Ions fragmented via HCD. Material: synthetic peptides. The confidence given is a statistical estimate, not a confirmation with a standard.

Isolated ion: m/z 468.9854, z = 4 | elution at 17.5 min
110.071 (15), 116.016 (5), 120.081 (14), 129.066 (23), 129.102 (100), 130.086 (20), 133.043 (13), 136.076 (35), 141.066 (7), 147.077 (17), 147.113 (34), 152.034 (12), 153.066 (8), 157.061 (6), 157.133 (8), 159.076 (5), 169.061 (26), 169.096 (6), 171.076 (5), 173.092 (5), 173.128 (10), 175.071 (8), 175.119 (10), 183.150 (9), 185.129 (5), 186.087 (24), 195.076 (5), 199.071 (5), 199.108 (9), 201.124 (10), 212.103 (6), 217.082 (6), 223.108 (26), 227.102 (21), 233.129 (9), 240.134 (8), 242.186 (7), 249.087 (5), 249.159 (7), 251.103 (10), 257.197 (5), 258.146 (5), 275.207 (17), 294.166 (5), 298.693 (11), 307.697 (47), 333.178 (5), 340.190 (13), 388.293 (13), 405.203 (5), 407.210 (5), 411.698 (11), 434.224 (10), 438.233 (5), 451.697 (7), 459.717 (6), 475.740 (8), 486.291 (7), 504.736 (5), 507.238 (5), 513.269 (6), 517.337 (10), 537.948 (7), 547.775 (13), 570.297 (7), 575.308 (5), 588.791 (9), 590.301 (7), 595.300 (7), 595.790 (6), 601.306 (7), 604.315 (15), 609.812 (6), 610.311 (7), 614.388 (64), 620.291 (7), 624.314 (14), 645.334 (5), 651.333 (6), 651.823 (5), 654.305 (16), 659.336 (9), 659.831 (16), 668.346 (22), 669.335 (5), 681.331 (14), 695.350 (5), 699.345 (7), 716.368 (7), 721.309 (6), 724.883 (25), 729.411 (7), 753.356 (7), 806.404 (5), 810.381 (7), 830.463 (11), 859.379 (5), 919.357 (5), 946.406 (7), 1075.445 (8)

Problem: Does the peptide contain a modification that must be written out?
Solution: No, none to report.

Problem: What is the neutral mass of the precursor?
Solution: That works out to 1871.912 Da: (m/z − 1.00728) × 4.

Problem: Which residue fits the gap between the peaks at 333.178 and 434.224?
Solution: The gap amounts to 101.046; the matching residue is threonine (T) at residue mass 101.048.

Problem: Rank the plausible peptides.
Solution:
  SSSYIQLHERTHTGEK (prob. 99%)

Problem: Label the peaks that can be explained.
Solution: 110.071 = imm. H, 129.102 = y(1)-H2O, 130.086 = y(1)-NH3, 136.076 = imm. Y, 147.077 = a(2), 147.113 = y(1), 157.061 = b(2)-H2O, 175.071 = b(2), 258.146 = y(2)-H2O, 333.178 = y(3), 434.224 = y(4), 537.948 = y(13)+++, 547.775 = y(9)++, 595.300 = y(10)-H2O++, 595.790 = y(10)-NH3++, 601.306 = b(10)++, 604.315 = y(10)++, 651.823 = b(11)++, 659.336 = y(11)-H2O++, 659.831 = y(11)-NH3++, 668.346 = y(11)++, 716.368 = y(12)-NH3++, 724.883 = y(12)++, 806.404 = y(13)++

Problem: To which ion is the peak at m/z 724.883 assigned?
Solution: m/z 724.883, ion y(12)++, the last 12 residues (IQLHERTHTGEK), charge 2+.

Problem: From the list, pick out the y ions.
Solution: y1, y3, y4, y9, y10, y11, y12 and y13.